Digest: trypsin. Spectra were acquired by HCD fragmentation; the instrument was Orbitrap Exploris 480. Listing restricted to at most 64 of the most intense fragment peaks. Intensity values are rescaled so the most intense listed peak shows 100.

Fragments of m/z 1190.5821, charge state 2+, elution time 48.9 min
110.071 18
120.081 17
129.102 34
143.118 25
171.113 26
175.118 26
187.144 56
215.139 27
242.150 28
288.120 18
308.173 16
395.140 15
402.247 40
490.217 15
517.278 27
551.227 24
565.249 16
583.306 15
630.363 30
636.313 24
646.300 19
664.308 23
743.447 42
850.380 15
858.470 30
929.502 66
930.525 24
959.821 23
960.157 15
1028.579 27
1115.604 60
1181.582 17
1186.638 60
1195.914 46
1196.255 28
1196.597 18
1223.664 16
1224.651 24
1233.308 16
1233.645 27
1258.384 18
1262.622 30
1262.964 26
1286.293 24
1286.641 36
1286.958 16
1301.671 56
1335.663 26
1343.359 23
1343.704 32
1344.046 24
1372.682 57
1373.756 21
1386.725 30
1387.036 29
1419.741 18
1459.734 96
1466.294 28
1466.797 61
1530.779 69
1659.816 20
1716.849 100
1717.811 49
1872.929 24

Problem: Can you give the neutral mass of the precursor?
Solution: By the relation M = (m/z − 1.00728) × 2, M is 2379.150 Da.

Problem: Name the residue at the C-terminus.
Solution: Arginine, i.e. R.

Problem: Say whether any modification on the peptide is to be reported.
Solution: No, none.

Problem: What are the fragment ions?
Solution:
y1: 175.12
y3: 402.25
y4: 517.28
y5: 630.36
y6: 743.45
y7: 858.47
y8: 929.50
y9: 1028.58
y10: 1115.60
y11: 1186.64
y12: 1301.67
y13: 1372.68
y14: 1459.73
y15: 1530.78
y16: 1659.82
y17: 1716.85
y19: 1872.93
b2: 171.11
b6: 565.25
b7: 664.31
b9: 850.38
b5-H2O: 490.22
b7-H2O: 646.30
a2: 143.12
prec-H2O^2+: 1181.58
int. EAS: 288.12
int. CSFG: 395.14
imm F: 120.08

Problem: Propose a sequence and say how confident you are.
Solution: {"GICSFGVGEASADASVADILDQVR": "99%"}